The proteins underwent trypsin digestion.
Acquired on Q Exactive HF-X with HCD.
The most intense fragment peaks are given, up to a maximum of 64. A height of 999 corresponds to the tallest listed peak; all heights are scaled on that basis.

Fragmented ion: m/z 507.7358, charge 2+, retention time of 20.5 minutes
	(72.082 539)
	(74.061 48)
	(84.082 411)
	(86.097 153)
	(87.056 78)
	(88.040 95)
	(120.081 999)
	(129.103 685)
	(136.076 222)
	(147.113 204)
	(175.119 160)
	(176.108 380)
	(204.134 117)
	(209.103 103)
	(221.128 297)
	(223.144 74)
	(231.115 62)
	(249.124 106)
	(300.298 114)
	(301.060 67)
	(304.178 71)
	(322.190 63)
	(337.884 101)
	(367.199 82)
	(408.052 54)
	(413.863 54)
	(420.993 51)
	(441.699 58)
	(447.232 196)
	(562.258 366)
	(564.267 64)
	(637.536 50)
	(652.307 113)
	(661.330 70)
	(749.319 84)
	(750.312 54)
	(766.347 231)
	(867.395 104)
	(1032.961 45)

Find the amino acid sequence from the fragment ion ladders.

The precursor at m/z 507.7358 with charge 2+ has a neutral mass of 1013.457 Da.

y-ion series, C-terminus onward, starting at 19.018 (water plus a proton):
y1 147.113: +128.095 = K
y2 204.134: +57.021 = G
y3 367.199: +163.065 = Y
y ion 652.307: +285.108 = unidentified residues
y ion 766.347: +114.040 = N
y ion 867.395: +101.048 = T
Step from the final y ion to the whole peptide (MH+): 147.07 = F

Partial sequence: FTN[285.108 Da]YGK.

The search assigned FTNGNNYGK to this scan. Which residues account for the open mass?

285.108 Da is GNN, whose residues add up to 285.107.
Whole peptide: calculated 1013.457 Da, measured 1013.457.

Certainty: 99%
Assignments:
74.061	T immonium
84.082	K-NH3 immonium
87.056	N immonium
120.081	F immonium
129.103	y1-H2O
136.076	Y immonium
147.113	y1
204.134	y2
221.128	a2
231.115	b2-H2O
249.124	b2
367.199	y3
652.307	y6
749.319	y7-NH3
766.347	y7
867.395	y8